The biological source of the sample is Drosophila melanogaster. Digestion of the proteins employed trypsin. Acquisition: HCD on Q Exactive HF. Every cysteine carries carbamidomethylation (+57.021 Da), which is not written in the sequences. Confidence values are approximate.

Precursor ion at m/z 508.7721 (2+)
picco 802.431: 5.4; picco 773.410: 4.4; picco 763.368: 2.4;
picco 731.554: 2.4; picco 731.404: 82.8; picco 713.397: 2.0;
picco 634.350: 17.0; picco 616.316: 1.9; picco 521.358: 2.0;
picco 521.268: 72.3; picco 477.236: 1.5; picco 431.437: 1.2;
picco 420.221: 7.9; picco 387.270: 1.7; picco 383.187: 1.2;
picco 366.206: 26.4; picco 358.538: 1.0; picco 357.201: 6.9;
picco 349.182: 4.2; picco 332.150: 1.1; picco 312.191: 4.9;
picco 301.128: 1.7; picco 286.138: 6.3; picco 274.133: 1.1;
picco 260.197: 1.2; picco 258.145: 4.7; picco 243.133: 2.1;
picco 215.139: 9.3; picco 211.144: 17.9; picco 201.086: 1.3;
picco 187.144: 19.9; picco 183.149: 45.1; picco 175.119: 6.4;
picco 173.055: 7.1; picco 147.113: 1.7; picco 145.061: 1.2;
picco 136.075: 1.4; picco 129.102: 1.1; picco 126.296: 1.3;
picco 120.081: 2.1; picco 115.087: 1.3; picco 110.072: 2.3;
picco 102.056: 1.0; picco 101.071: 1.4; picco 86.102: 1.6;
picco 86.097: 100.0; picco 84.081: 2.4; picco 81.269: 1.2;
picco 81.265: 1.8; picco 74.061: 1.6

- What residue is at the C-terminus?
  It is arginine (R).

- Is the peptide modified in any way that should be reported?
  Negative.

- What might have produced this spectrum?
  1) DGLPITASSR - 0.99

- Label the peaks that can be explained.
  immonium T 74.061, immonium L/I 86.097, a2 145.061, b2 173.055, y1 175.119, LP-CO internal 183.149, IT-CO internal 187.144, LP internal 211.144, IT internal 215.139, a3 258.145, b3 286.138, PIT internal 312.191, y3 349.182, y7-H2O^2+ 357.201, y7^2+ 366.206, y4 420.221, y5 521.268, y6 634.350, y7-H2O 713.397, y7 731.404

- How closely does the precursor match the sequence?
  By calculation the m/z is 508.7722, which means an error of -0.2 ppm.